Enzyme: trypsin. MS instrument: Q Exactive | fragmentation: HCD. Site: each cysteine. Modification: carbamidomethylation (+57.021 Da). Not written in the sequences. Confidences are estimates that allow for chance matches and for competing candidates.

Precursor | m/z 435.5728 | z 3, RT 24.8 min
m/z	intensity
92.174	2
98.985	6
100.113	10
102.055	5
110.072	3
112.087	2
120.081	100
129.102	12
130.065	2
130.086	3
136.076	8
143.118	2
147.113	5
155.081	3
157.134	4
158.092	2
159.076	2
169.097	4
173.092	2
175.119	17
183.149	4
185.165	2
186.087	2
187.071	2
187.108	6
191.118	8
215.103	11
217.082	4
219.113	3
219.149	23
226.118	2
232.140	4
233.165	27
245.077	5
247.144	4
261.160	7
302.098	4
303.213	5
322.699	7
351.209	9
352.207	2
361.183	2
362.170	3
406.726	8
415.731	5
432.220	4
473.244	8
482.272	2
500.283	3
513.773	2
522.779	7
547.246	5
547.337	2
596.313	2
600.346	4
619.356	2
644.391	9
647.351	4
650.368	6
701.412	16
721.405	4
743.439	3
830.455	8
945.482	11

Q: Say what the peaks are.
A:
175.119	y1 +R
303.213	y2 +K
547.337	y4 +IM
644.391	y5 +P
322.699	y5²⁺
701.412	y6 +G
351.209	y6²⁺
830.455	y7 +E
415.731	y7²⁺
945.482	y8 +D
473.244	y8²⁺
522.779	y9²⁺ +V
596.313	y10²⁺ +F
261.160	b2 +IF
158.092	y1-NH3
406.726	y7-H2O²⁺
513.773	y9-H2O²⁺
233.165	a2
155.081	int. GP
159.076	int. EG-CO
187.071	int. EG
187.108	int. VD-CO
215.103	int. VD
217.082	int. DE-CO
219.149	int. FV-CO
245.077	int. DE
247.144	int. FV
302.098	int. DEG
362.170	int. FVD
102.055	immonium E
112.087	immonium R-NH3
120.081	immonium F

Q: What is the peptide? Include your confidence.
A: IFVDEGPIMKR (prob. 99%)
Further peaks fit a co-eluting peptide: RLETFLDAEGR [z=3] - y2 232.140, y3 361.183, y4 432.220, b4 500.283, y5 547.246, b5 647.351